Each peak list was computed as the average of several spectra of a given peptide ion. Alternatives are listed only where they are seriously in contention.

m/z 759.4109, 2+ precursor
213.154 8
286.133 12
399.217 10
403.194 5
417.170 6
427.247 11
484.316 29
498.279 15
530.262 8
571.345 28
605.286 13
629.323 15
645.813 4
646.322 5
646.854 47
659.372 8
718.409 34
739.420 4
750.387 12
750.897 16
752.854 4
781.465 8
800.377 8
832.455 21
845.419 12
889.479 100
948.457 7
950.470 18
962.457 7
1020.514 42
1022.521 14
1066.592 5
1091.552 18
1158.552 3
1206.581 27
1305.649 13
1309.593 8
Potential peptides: {"LVVDAMGNFSPIVR": 0.99}
Modified residues: none | Chemical formula: C68H112N18O19S | Intensity explained: 69%
Fragment assignments: 484.316 -> y4; 571.345 -> y5 +S; 718.409 -> y6 +F; 832.455 -> y7 +N; 889.479 -> y8 +G; 1020.514 -> y9 +M; 1091.552 -> y10 +A; 1206.581 -> y11 +D; 1305.649 -> y12 +V; 213.154 -> b2 +LV; 427.247 -> b4 +VD; 498.279 -> b5 +A; 629.323 -> b6 +M; 800.377 -> b8 +GN; 750.387 -> precursor-H2O^2; 750.897 -> precursor-NH3^2; 286.133 -> internal VDA; 417.170 -> internal VDAM

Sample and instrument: organism=Zea mays. Fragmentation by CID.